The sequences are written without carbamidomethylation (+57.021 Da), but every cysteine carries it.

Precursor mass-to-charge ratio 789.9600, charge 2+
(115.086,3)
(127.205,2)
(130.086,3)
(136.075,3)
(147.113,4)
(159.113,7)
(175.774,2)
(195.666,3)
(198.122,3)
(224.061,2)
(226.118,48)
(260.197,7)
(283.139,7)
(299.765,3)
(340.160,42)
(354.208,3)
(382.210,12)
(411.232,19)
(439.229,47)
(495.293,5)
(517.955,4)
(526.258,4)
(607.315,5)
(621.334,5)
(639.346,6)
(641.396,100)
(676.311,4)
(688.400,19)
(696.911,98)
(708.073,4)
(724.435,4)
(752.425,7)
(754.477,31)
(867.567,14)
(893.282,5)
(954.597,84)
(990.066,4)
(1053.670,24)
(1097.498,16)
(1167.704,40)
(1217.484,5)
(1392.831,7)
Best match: SVPQNVSLLPGQVIK
Match confidence: 0.99
Modifications: none; Chemical formula: C71H123N19O21; Monoisotopic mass: 1577.9141 Da; Taxon: Homo sapiens; Precursor neutral mass: 1577.905 Da; Stretches of unproven order: S1-V2, P3-Q4, P10-V13
Annotation: 130.086 [y1-NH3]; 147.113 [y1]; 159.113 [a2]; 198.122 [internal-PQ-CO]; 226.118 [internal-PQ]; 260.197 [y2]; 283.139 [internal-PGQ]; 340.160 [internal-PQN]; 382.210 [internal-PGQV]; 439.229 [internal-VPQN]; 495.293 [internal-PGQVI]; 526.258 [b5]; 607.315 [b6-H2O]; 639.346 [internal-PQNVSL]; 641.396 [y6]; 688.400 [y13-NH3^2+]; 696.911 [y13^2+]; 754.477 [y7]; 867.567 [y8]; 954.597 [y9]; 1053.670 [y10]; 1167.704 [y11]; 1392.831 [y13]

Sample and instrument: The sample derives from Homo sapiens. Fragmentation: HCD.